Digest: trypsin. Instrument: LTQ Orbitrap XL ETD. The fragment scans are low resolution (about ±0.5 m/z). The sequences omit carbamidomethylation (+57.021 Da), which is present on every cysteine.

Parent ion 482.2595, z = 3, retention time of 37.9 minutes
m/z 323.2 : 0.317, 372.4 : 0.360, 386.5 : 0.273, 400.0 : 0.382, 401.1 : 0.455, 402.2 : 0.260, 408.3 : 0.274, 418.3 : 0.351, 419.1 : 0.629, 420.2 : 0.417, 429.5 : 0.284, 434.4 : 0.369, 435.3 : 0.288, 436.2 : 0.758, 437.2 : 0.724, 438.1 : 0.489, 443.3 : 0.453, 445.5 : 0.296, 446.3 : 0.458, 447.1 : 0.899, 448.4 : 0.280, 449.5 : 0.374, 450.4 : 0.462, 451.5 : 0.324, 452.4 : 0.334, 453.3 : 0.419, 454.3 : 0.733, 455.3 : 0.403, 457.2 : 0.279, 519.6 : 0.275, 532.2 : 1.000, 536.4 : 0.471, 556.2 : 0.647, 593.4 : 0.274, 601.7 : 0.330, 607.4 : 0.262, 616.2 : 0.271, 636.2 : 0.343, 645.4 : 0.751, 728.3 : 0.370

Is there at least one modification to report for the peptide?
Nope.

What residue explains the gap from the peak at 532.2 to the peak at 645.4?
The gap is 113.2, which matches leucine or isoleucine (L/I), residue mass 113.1.

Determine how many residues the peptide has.
Number of residues: 12.

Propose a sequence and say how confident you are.
LTKQDDVLLDER [99%]

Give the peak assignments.
419.1 y3, 532.2 y4, 645.4 y5, 616.2 y10^2, 457.2 b8^2, 636.2 b11^2, 448.4 b8-H2O^2